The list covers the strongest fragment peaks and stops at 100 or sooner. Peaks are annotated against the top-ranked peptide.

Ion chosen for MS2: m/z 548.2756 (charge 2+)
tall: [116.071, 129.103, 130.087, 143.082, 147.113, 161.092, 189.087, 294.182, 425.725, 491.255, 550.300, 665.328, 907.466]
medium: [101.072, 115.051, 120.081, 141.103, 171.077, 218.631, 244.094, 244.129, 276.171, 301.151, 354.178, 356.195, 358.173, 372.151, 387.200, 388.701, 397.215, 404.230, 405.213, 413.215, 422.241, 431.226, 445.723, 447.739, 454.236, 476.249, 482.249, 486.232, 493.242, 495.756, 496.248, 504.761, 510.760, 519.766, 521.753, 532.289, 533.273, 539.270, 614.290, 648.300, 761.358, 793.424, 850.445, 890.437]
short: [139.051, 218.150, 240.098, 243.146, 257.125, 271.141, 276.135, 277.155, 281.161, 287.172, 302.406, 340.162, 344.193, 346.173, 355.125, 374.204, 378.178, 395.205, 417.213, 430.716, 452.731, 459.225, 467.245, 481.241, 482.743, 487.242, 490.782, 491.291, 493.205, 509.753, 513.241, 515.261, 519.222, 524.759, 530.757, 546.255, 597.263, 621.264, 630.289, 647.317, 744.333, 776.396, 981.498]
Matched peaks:
| m/z | ion |
|---|---|
| 147.113 | y1 +K |
| 294.182 | y2 +F |
| 422.241 | y3 +Q |
| 550.300 | y4 +Q |
| 665.328 | y5 +D |
| 907.466 | y6 +K(gg) |
| 454.236 | y6(2+) |
| 504.761 | y7(2+) +T |
| 189.087 | b2 +ST |
| 431.226 | b3 +K(gg) |
| 546.255 | b4 +D |
| 129.103 | y1-18 |
| 130.087 | y1-17 |
| 276.171 | y2-18 |
| 277.155 | y2-17 |
| 404.230 | y3-18 |
| 405.213 | y3-17 |
| 532.289 | y4-18 |
| 533.273 | y4-17 |
| 647.317 | y5-18 |
| 648.300 | y5-17 |
| 890.437 | y6-17 |
| 445.723 | y6-17(2+) |
| 495.756 | y7-18(2+) |
| 496.248 | y7-17(2+) |
| 171.077 | b2-18 |
| 413.215 | b3-18 |
| 161.092 | a2 |
| 539.270 | parent-18(2+) |
| 244.094 | DQ internal |
| 257.125 | QQ internal |
| 276.135 | QF internal |
| 344.193 | TK(gg) internal |
| 358.173 | K(gg)D internal |
| 372.151 | DQQ internal |
| 459.225 | TK(gg)D internal |
| 486.232 | K(gg)DQ internal |
| 519.222 | DQQF internal |
| 614.290 | K(gg)DQQ internal |
| 101.072 | immonium Q |
| 120.081 | immonium F |
Likeliest peptide: STK(gg)DQQFK
Conf.: almost certain
Modifications: a diglycine remnant of ubiquitin on K3 | Bonds covered: 7 of 7 | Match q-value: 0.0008 | Order taken from the database: none

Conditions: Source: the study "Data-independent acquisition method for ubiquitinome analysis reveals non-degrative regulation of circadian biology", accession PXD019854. Species sampled: Homo sapiens. Experimental condition: strain: U2OS; material: cells; treatment: MG132 (proteasome inhibitor); dose: 10 µM; time: 4 h; medium: DMEM with 10% fetal bovine serum; extract: diGly (K-ε-GG) antibody enrichment; fraction: pool P2. Proteins were digested with trypsin. Setup: Q Exactive, HCD.